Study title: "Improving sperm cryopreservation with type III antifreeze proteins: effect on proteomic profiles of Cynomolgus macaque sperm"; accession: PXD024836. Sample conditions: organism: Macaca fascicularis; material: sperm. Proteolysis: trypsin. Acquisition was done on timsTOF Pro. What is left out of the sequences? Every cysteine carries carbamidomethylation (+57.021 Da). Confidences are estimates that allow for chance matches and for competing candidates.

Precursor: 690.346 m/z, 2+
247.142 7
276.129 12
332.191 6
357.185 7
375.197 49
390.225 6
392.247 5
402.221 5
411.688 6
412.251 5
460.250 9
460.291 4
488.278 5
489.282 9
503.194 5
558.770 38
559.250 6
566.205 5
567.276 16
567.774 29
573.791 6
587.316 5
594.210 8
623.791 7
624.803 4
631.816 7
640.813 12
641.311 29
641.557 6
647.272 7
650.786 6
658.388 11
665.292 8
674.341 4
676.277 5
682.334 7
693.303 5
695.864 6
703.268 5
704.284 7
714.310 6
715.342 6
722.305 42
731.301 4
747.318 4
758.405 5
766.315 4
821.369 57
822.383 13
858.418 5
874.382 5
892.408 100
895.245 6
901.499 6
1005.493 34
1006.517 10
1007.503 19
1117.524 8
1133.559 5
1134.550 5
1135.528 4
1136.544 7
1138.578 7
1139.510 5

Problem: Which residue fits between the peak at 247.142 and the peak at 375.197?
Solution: The match is glutamine (Q): gap 128.055, residue mass 128.059.

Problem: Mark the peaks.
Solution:
390.225	y3
665.292	y5
722.305	y6
821.369	y7
892.408	y8
1005.493	y9
1133.559	y10
567.276	y10(2+)
640.813	y11(2+)
247.142	b2
375.197	b3
488.278	b4
658.388	b6
647.272	y5-H2O
704.284	y6-H2O
874.382	y8-H2O
558.770	y10-NH3(2+)
631.816	y11-H2O(2+)
357.185	b3-H2O
858.418	b8-NH3
276.129	int. FQ
412.251	int. QIAV
460.250	int. FQIA

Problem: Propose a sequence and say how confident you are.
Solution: VFQIAVGCDDKK
How sure: 99%
Next best: none close

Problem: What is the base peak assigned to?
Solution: The ion y8 accounts for m/z 892.408: the last 8 residues (AVGCDDKK), charge 1+.

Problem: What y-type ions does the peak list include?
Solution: y3, y5, y6, y7, y8, y9, y10 and y11.

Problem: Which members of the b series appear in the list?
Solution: b2, b3, b4 and b6.

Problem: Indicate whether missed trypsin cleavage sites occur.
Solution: 1, namely after K11.